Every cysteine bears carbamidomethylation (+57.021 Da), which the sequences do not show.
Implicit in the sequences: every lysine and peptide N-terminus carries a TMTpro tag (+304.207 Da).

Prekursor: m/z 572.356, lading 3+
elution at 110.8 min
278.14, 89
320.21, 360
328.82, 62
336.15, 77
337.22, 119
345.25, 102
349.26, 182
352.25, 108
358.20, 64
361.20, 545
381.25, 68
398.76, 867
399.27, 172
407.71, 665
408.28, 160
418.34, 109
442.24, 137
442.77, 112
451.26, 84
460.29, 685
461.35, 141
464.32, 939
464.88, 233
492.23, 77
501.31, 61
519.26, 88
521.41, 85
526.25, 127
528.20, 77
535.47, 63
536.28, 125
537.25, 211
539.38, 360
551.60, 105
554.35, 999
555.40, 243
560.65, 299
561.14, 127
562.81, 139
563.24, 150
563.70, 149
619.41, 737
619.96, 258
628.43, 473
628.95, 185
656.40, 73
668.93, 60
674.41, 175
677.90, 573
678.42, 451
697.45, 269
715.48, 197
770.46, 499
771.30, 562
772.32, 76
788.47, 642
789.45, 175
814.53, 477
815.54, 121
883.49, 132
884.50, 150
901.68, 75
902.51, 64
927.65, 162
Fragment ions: {"361.20": "y2 +WR", "460.29": "y3 +V", "674.41": "y5 +TL", "788.47": "y6 +N", "901.68": "y7 +L", "451.26": "y7^2", "418.34": "b1 +L", "715.48": "b4 +PLS", "358.20": "b4^2", "814.53": "b5 +V", "927.65": "b6 +L", "464.32": "b6^2", "521.41": "b7^2 +N", "677.90": "b10^2 +TLV", "771.30": "b11^2 +W", "656.40": "y5-18", "884.50": "y7-17", "535.47": "y9-18^2", "697.45": "b4-18", "562.81": "b8-18^2", "619.41": "b9-18^2", "668.93": "b10-18^2", "442.24": "y3-18 or y7-18^2", "628.43": "b3 or b9^2", "461.35": "y3 13C", "789.45": "y6 13C", "815.54": "b5 13C"}
Candidate: LPLSVLNTLVWR
Estimated confidence: 99%
Other possibilities: n/a
Molecular formula: C75[13C]7H136N18[15N]2O19
Monoisotopic mass: 1714.0466 Da
Matched intensity: 49%
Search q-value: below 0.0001
Observed mass: 1714.046 Da
Order not shown by the fragments: P2-S4, T8-L9

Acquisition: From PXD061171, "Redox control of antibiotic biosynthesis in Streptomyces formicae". In terms of species, the sample is from Streptomyces formicae. Recorded for this sample: material: whole-cell biomass; medium: SFM agar; time: 5 days growth. Enzyme used for proteolysis: trypsin. Spectra from Orbitrap Eclipse, fragmentation method CID. Expect fragment mass errors of up to 0.5 m/z.